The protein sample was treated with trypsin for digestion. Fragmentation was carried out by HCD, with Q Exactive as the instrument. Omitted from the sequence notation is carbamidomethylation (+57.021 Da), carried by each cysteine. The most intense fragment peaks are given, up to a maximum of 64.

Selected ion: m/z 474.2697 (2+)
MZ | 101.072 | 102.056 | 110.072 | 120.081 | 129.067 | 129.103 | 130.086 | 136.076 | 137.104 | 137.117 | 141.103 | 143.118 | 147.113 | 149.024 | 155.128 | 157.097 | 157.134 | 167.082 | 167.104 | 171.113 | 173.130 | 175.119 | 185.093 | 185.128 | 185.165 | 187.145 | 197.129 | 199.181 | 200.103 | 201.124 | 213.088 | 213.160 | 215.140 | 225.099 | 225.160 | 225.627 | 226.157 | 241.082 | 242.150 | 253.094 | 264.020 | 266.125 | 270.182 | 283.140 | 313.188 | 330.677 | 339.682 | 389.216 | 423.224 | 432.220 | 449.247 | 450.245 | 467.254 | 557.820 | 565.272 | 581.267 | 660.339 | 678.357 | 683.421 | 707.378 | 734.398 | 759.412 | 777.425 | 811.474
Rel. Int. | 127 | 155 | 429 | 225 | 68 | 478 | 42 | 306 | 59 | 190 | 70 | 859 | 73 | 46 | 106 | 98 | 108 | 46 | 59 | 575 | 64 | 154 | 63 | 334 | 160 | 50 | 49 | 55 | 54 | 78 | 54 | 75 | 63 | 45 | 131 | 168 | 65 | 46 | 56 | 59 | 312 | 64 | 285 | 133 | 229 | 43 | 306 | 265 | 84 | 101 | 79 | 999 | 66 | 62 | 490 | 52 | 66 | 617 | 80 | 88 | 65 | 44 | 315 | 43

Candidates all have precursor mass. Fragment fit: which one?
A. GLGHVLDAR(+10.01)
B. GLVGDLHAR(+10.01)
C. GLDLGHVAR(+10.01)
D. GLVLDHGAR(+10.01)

The answer is D, GLVLDHGAR(+10.01). The counts of b and y ions that match are 4 for A, 7 for B, 4 for C and 12 for D.

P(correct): 0.99
Annotated peaks:
- 101.072: internal GA-CO
- 110.072: Imm-H
- 129.067: internal GA
- 143.118: a2
- 171.113: b2
- 185.128: y1
- 185.165: internal LV-CO
- 213.160: internal LV
- 225.099: internal DH-CO
- 225.627: y4 2+
- 253.094: internal DH
- 266.125: internal HGA
- 270.182: b3
- 283.140: y5 2+
- 313.188: y3
- 330.677: y6-H2O 2+
- 339.682: y6 2+
- 389.216: y7 2+
- 450.245: y4
- 565.272: y5
- 678.357: y6
- 759.412: y7-H2O
- 777.425: y7